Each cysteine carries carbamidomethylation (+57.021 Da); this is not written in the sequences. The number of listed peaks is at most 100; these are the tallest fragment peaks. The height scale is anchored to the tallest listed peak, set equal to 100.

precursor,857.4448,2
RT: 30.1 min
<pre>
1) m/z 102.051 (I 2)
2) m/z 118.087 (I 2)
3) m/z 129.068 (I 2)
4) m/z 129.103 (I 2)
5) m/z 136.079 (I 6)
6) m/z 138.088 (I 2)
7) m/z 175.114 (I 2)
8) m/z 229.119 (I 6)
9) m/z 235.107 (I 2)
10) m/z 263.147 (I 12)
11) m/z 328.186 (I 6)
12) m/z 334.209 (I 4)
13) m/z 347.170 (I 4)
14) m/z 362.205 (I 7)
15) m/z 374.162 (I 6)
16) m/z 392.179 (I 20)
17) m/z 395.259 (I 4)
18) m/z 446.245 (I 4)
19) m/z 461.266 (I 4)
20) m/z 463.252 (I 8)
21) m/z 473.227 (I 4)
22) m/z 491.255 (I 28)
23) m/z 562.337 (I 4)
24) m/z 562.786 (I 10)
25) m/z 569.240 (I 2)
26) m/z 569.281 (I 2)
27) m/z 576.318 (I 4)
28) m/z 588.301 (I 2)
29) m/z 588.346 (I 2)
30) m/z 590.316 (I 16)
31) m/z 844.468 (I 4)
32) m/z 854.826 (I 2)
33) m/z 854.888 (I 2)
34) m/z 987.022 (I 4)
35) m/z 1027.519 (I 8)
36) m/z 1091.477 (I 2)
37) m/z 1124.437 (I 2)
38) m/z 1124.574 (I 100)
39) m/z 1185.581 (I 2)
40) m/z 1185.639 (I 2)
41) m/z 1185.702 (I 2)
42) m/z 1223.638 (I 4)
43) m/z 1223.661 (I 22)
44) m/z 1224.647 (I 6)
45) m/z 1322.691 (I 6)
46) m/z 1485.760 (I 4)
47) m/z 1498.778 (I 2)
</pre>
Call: EVYVVPGETALAFYR 0.90
Modifications: none | Monoisotopic mass: 1712.8774 Da | Intensity explained: 65% | Backbone bonds with an ion: 5 of 14 | Observed mass: 1712.875 Da | Residues the ladder does not order: E1-V2, G7-R15
Annotation:
  1027.52 y(9)
  1124.57 y(10) +P
  562.79 y(10)²⁺
  1223.64 y(11) +V
  1322.69 y(12) +V
  1485.76 y(13) +Y
  229.12 b(2) +EV
  392.18 b(3) +Y
  491.26 b(4) +V
  590.32 b(5) +V
  463.25 a(4)
  362.21 int VYV
  136.08 Imm-Y
  1224.65 y(11) M+1

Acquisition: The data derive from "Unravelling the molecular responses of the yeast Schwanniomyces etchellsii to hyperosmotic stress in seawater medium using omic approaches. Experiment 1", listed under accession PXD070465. Recorded for this sample: organism: Schwanniomyces etchellsii; strain: CECT 11406; material: yeast cells. Digestion protease: trypsin. Measured on TripleTOF 6600+.